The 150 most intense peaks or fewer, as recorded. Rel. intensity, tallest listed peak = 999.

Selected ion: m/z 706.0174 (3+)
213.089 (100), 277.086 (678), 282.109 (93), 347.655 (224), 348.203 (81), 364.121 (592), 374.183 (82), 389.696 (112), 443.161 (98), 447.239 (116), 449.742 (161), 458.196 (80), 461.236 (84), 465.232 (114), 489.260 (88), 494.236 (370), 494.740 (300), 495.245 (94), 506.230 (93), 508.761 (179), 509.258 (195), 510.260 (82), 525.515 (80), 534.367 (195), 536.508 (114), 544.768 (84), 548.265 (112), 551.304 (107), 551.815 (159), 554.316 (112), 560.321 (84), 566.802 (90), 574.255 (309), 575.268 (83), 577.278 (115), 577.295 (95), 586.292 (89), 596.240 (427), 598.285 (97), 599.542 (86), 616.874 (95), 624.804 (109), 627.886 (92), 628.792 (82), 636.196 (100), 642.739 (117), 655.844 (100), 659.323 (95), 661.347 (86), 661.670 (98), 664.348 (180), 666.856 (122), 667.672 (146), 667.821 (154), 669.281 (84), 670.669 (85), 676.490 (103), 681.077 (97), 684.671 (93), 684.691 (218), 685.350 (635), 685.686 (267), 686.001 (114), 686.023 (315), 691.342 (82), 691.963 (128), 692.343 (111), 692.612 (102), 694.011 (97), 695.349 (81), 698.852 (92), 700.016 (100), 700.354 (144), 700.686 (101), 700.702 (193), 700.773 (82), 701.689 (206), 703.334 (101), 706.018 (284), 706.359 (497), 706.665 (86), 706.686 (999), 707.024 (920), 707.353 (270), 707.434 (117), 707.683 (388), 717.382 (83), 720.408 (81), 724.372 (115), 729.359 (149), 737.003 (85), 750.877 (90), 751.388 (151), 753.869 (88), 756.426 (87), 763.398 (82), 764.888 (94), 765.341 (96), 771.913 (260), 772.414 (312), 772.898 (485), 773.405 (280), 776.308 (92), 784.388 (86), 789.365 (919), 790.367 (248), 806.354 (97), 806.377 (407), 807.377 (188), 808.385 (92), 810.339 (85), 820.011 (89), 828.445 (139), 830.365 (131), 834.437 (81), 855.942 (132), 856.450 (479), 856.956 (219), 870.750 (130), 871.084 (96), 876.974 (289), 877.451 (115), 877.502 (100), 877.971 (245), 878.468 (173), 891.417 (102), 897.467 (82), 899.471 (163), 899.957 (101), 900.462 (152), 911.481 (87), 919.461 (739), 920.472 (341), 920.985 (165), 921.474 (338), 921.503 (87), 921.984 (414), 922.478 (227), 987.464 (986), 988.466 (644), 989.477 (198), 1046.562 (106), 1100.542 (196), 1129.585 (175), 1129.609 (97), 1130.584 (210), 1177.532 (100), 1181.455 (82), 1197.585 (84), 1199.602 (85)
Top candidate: no peptide assigned

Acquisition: The specimen is from Homo sapiens. The protease used was trypsin. MS instrument: timsTOF Pro.